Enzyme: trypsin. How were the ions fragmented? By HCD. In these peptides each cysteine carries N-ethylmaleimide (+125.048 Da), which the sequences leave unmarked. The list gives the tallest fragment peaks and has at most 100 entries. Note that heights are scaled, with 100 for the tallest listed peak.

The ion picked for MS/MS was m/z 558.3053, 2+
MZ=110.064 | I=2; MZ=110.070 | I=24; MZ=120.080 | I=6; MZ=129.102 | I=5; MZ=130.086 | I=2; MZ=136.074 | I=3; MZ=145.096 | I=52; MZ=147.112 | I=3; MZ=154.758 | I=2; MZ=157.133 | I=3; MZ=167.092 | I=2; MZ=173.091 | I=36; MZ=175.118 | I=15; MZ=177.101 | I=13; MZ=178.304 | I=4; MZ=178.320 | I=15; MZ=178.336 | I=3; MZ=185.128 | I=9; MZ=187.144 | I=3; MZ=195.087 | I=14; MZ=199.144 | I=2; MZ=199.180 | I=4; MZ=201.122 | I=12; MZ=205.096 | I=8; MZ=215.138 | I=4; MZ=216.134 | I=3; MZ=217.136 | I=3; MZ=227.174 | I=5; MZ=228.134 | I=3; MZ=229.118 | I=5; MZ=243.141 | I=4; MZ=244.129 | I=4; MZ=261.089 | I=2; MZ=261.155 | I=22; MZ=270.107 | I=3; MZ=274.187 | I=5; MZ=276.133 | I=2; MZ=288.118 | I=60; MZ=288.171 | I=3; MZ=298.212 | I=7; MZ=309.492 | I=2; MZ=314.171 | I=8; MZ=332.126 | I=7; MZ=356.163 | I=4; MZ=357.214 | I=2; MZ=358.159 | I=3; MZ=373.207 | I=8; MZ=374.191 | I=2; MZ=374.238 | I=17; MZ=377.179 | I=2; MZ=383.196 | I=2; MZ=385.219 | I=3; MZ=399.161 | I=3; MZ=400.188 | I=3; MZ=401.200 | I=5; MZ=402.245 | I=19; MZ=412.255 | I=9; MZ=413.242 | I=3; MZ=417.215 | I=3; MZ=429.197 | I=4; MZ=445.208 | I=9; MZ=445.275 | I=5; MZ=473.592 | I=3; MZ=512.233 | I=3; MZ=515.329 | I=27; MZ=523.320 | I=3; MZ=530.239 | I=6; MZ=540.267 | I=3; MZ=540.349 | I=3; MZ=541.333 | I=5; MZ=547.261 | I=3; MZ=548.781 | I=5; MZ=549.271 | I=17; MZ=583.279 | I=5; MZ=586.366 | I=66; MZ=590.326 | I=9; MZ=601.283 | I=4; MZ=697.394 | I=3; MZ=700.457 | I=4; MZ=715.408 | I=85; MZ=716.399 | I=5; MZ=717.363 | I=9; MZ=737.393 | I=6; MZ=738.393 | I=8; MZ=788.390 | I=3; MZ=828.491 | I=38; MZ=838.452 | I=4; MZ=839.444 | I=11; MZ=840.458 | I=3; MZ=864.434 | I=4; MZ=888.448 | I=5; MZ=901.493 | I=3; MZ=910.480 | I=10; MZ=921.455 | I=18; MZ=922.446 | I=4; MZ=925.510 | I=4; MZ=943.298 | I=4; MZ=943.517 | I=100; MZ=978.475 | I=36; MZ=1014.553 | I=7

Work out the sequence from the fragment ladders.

A precursor at m/z 558.3053 with charge 2+ means a neutral mass of 1114.596 Da.

From a start of water plus a proton (19.018), the y ions read from the C-terminal end:
y1 175.118: +156.100 = R
y2 274.187: +99.069 = V
y3 402.245: +128.058 = Q
y4 515.329: +113.084 = L/I
y5 586.366: +71.037 = A
y6 715.408: +129.042 = E
y7 828.491: +113.083 = L/I
y8 943.517: +115.026 = D
y9 1014.553: +71.036 = A
Last y ion to MH+: 101.05 = T

b series, N-terminal end first, starting from the mass of a proton (1.007):
b2 173.091: +172.084 = a mass that would fit A + T
b3 288.118: +115.027 = D
b4 401.200: +113.082 = L/I
b5 530.239: +129.039 = E
b6 601.283: +71.044 = A

The matched peptide is TADLEAIQVR, calculated mass 1114.598 Da. The masses do not tell L from I, so that choice is not read from the ladders.

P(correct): 99%
Interpreted peaks: 175.118 [y1]; 274.187 [y2]; 402.245 [y3]; 515.329 [y4]; 586.366 [y5]; 715.408 [y6]; 828.491 [y7]; 943.517 [y8]; 1014.553 [y9]; 173.091 [b2]; 288.118 [b3]; 401.200 [b4]; 530.239 [b5]; 601.283 [b6]; 385.219 [y3-NH3]; 697.394 [y6-H2O]; 925.510 [y8-H2O]; 270.107 [b3-H2O]; 512.233 [b5-H2O]; 145.096 [a2]; 373.207 [a4]; 157.133 [int. AI-CO]; 185.128 [int. AI]; 201.122 [int. DL-CO]; 228.134 [int. QV]; 229.118 [int. DL]; 314.171 [int. LEA]; 358.159 [int. DLE]; 412.255 [int. AIQV]; 429.197 [int. ADLE]
Probable second peptide in the scan: HGGFGLGWER (2+, m/z 558.27): 195.087 [b2]; 547.261 [y4]; 717.363 [y6]; 864.434 [y7]; 921.455 [y8]; 978.475 [y9]